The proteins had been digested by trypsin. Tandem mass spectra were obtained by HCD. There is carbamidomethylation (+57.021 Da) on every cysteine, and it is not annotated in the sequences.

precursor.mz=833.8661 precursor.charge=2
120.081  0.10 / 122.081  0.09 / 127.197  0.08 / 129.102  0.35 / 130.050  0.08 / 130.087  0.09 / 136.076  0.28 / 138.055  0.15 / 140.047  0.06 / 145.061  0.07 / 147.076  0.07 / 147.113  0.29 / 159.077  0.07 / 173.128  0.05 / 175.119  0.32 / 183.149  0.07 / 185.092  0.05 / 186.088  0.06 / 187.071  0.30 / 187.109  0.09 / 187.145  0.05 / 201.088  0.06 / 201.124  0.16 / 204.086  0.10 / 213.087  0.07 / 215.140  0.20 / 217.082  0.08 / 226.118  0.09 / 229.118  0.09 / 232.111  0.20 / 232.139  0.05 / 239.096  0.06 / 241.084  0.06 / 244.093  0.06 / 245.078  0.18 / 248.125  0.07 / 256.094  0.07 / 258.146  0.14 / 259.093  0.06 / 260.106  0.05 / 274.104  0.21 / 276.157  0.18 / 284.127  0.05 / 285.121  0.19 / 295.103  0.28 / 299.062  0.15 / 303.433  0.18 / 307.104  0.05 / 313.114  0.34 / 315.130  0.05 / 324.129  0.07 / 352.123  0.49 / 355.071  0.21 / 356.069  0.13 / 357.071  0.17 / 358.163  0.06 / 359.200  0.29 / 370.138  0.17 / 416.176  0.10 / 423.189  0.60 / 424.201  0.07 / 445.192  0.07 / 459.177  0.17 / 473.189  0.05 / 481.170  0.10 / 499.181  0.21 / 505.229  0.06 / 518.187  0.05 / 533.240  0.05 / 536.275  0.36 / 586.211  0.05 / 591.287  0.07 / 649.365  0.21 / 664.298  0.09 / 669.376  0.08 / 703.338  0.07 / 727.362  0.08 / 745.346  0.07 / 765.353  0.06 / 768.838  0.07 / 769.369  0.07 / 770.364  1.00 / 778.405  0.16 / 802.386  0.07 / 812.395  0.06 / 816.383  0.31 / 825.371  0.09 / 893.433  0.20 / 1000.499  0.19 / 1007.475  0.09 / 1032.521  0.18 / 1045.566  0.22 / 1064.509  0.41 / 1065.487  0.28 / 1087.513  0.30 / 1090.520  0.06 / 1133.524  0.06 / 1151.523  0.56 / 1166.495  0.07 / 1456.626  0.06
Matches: {"QGGSGESGNDELLM[+15.9949]EK": "99%"}
Modified residues: oxidation on M14 | Calculated mass: 1665.7152 Da | Matched intensity: 34% | Bond coverage: 11 of 15 | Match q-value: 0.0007 | Observed mass: 1665.718 Da | Order not shown by the fragments: Q1-G2, G3-E6
Peaks accounted for: 129.102 (y_1-H2O) | 130.087 (y_1-NH3) | 147.113 (y_1) | 186.088 (b_2) | 256.094 (int. SGE-H2O) | 258.146 (y_2-H2O) | 274.104 (int. SGE) | 276.157 (y_2) | 313.114 (b_4-NH3) | 358.163 (int. DEL) | 370.138 (b_5-NH3) | 423.189 (y_3) | 499.181 (b_6-NH3) | 536.275 (y_4) | 586.211 (b_7-NH3) | 649.365 (y_5) | 778.405 (y_6) | 893.433 (y_7) | 1000.499 (y_9-CH4SO) | 1007.475 (y_8) | 1064.509 (y_9) | 1133.524 (y_10-H2O) | 1151.523 (y_10) | 1456.626 (b_15-CH4SO)